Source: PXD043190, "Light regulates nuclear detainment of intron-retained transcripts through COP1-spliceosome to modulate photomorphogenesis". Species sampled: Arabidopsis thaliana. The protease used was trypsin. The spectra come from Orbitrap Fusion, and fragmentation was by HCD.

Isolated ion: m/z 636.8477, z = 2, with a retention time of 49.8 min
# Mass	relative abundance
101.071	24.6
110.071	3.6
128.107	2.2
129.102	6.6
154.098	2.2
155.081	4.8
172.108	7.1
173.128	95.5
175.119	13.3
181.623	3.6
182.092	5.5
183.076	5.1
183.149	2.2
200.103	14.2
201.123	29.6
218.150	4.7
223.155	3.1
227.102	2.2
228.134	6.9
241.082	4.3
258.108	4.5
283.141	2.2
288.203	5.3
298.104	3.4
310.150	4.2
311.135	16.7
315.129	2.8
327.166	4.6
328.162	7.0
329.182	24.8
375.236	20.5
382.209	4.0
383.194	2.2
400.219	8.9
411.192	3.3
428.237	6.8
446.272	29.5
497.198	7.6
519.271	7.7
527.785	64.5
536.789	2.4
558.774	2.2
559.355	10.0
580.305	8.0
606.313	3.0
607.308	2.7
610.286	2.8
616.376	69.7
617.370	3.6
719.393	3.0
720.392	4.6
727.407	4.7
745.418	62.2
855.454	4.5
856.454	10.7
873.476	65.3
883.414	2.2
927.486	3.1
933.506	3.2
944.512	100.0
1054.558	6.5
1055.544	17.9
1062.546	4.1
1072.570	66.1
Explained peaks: Imm-Q = 101.07, internal-QA-CO = 172.11, a2 = 173.13, y1 = 175.12, internal-QA = 200.10, b2 = 201.12, internal-VQ = 228.13, internal-QE = 258.11, y2 = 288.20, internal-QEG = 315.13, internal-QAQ = 328.16, b3 = 329.18, y3 = 375.24, b4-H2O = 382.21, b4-NH3 = 383.19, b4 = 400.22, y8-H2O 2+ = 428.24, y4 = 446.27, y10-H2O 2+ = 527.79, y10 2+ = 536.79, y5 = 559.36, y6 = 616.38, y7-H2O = 727.41, y7 = 745.42, y8-NH3 = 856.45, y8 = 873.48, y9-NH3 = 927.49, y9 = 944.51, y10-H2O = 1054.56, y10-NH3 = 1055.54, y10 = 1072.57
What it could be: {"TVQAQEGLASLR": 0.99}
PTMs: none
Elemental formula: C53H93N17O19
Monoisotopic mass: 1271.6834 Da
Precursor mass error: -2.0 ppm
Bonds covered: 10 of 11
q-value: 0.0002